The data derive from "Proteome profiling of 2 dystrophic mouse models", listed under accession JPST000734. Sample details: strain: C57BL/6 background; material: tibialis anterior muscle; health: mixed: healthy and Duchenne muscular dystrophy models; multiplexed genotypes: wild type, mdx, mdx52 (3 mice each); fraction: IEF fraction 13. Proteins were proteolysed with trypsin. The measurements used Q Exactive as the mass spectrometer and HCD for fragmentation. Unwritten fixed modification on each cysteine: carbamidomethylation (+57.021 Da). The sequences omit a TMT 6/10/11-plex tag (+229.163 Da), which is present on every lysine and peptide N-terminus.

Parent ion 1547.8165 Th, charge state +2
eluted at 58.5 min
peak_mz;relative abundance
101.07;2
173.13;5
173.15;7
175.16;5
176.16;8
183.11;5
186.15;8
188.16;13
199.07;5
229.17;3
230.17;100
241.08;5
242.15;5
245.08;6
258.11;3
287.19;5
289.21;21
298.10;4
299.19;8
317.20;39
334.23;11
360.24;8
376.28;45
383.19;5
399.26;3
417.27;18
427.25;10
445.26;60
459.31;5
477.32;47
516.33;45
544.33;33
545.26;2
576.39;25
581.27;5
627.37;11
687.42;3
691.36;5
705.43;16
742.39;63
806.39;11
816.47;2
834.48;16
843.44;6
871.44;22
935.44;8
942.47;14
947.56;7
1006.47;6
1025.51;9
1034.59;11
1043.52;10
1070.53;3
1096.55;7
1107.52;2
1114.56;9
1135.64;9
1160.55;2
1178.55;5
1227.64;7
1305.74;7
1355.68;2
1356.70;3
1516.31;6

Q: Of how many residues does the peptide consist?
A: Residues: 24.

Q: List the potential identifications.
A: SQVM[Oxidation]DEATALQLQEGLTSIEEVTK - 0.99

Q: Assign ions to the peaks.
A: {"imm Q": 101.07, "tag ion": 230.17, "internal LQ": 242.15, "internal DE": 245.08, "internal QE": 258.11, "a1": 289.21, "b1": 317.20, "y1": 376.28, "a2": 417.27, "b2-18": 427.25, "b2": 445.26, "y2-18": 459.31, "y2": 477.32, "a3": 516.33, "b3": 544.33, "y3": 576.39, "b4-64": 627.37, "y4-18": 687.42, "b4": 691.36, "y4": 705.43, "b5-64": 742.39, "b5": 806.39, "y5-18": 816.47, "y5": 834.48, "b6-64": 871.44, "b6": 935.44, "b7-64": 942.47, "y6": 947.56, "b7": 1006.47, "y7": 1034.59, "b8-64": 1043.52, "b8": 1107.52, "b9-64": 1114.56, "y8": 1135.64, "b9-18": 1160.55, "b9": 1178.55, "b10-64": 1227.64, "y10": 1305.74}

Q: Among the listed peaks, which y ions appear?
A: y1, y2, y3, y4, y5, y6, y7, y8 and y10.

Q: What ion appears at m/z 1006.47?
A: The peak at m/z 1006.47 is the ion b7, which here means the first 7 residues (SQVMDEA), charge 1+.